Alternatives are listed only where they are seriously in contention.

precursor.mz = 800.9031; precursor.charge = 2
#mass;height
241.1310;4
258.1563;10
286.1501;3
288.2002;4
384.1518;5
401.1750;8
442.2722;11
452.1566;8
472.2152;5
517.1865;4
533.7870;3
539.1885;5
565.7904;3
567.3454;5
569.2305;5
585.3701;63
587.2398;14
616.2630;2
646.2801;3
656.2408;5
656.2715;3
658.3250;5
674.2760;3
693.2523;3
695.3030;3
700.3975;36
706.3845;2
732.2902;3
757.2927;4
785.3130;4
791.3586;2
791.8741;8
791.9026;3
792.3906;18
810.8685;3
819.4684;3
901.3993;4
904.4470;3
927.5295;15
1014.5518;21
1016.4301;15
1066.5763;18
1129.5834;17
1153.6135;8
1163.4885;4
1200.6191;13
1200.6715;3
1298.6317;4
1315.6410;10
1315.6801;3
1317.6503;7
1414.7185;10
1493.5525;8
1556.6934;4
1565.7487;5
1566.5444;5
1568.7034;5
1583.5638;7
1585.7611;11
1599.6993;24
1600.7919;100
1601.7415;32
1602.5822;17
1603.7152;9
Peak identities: 258.1563 a2, 286.1501 b2, 288.2002 y2, 401.1750 b3, 472.2152 b4, 569.2305 b5-H2O, 585.3701 y5, 587.2398 b5, 646.2801 a6, 656.2715 b6-H2O, 658.3250 y12(2+), 674.2760 b6, 700.3975 y6, 785.3130 b7-NH3, 791.9026 p-H2O(2+), 792.3906 p-NH3(2+), 901.3993 b8, 927.5295 y8, 1014.5518 y9, 1016.4301 b9, 1129.5834 y10, 1200.6191 y11, 1298.6317 y12-NH3, 1315.6410 y12, 1414.7185 y13, 1600.7919 p
Hits:
* WVDADSQVDPSLLR | 99%
Molecular formula: C70H109N19O24
Calculated monoisotopic mass: 1599.7893 Da
Observed mass: 1599.792 Da
Stretches of unproven order: Q7-V8, P10-L12, L13-R14

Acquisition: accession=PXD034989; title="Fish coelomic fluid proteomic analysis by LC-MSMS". Protease for the digest: trypsin. Spectrometer: timsTOF Pro.